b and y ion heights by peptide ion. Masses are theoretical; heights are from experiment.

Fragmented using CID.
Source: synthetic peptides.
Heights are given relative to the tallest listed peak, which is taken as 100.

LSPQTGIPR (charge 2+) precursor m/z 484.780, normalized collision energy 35
175.12 = 1 "y1"
201.12 = 2 "b2"
272.17 = 5 "y5++"
272.17 = 5 "y2"
298.18 = 1 "b3"
336.20 = 1 "y6++"
384.72 = 100 "y7++"
426.23 = 1 "b4"
428.24 = 2 "y8++"
442.28 = 2 "y4"
527.28 = 1 "b5"
543.32 = 2 "y5"
584.30 = 1 "b6"
671.38 = 1 "y6"
697.39 = 5 "b7"
768.44 = 7 "y7"
794.44 = 1 "b8"
855.47 = 1 "y8"

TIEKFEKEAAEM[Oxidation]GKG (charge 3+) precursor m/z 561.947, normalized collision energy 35
204.13 = 1 "y2"
215.14 = 9 "b2"
261.16 = 2 "y3"
269.12 = 1 "y5++"
304.64 = 1 "y6++"
310.18 = 1 "b5++"
340.16 = 1 "y7++"
344.18 = 3 "b3"
408.19 = 5 "y4"
438.74 = 1 "b7++"
468.73 = 6 "y9++"
472.28 = 2 "b4"
503.27 = 11 "b8++"
533.25 = 4 "y10++"
537.23 = 12 "y5"
538.78 = 5 "b9++"
574.30 = 2 "b10++"
606.78 = 13 "y11++"
608.27 = 15 "y6"
619.34 = 2 "b5"
638.82 = 6 "b11++"
670.83 = 19 "y12++"
679.31 = 17 "y7"
712.34 = 4 "b12++"
735.35 = 100 "y13++"
740.85 = 4 "b13++"
748.39 = 6 "b6"
804.90 = 1 "b14++"
808.35 = 8 "y8"
876.48 = 5 "b7"
936.45 = 2 "y9"
1005.53 = 1 "b8"
1065.49 = 1 "y10"
1076.56 = 1 "b9"
1147.60 = 1 "b10"
1212.56 = 1 "y11"

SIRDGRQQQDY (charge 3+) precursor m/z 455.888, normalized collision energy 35
179.12 = 1 "b3++"
182.08 = 100 "y1"
201.12 = 4 "b2"
265.14 = 1 "b5++"
297.11 = 82 "y2"
343.19 = 14 "b6++"
357.22 = 14 "b3"
407.22 = 23 "b7++"
419.20 = 1 "y6++"
425.17 = 18 "y3"
447.71 = 1 "y7++"
505.22 = 5 "y8++"
553.23 = 6 "y4"
583.27 = 23 "y9++"
681.28 = 2 "y5"
685.37 = 1 "b6"
813.43 = 1 "b7"
837.38 = 1 "y6"
894.41 = 1 "y7"
941.49 = 1 "b8"
1009.43 = 1 "y8"

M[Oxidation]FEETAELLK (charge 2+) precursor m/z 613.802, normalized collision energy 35
260.20 = 8 "y2"
287.18 = 4 "y5++"
295.11 = 30 "b2"
337.71 = 1 "y6++"
373.28 = 16 "y3"
424.15 = 39 "b3"
466.75 = 1 "y8++"
502.32 = 18 "y4"
540.28 = 1 "y9++"
553.20 = 16 "b4"
573.36 = 34 "y5"
654.24 = 5 "b5"
674.41 = 48 "y6"
725.28 = 4 "b6"
803.45 = 83 "y7"
854.32 = 9 "b7"
932.49 = 100 "y8"
967.41 = 11 "b8"
1079.56 = 10 "y9"
1080.49 = 19 "b9"

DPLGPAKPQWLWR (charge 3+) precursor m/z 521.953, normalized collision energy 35
175.12 = 1 "y1"
181.10 = 1 "y2++"
213.09 = 5 "b2"
237.64 = 1 "y3++"
326.17 = 22 "b3"
330.68 = 1 "y4++"
340.19 = 1 "b7++"
361.20 = 2 "y2"
383.19 = 27 "b4"
388.72 = 1 "b8++"
394.71 = 14 "y5++"
443.24 = 3 "y6++"
452.75 = 1 "b9++"
474.28 = 2 "y3"
480.25 = 1 "b5"
507.29 = 5 "y7++"
542.81 = 2 "y8++"
545.79 = 1 "b10++"
551.28 = 1 "b6"
591.33 = 63 "y9++"
602.33 = 1 "b11++"
619.84 = 100 "y10++"
660.36 = 2 "y4"
676.39 = 40 "y11++"
679.38 = 1 "b7"
695.37 = 1 "b12++"
724.91 = 1 "y12++"
776.43 = 1 "b8"
788.42 = 1 "y5"
885.47 = 5 "y6"
904.49 = 1 "b9"
1013.57 = 1 "y7"
1084.61 = 1 "y8"
1090.57 = 1 "b10"
1203.65 = 1 "b11"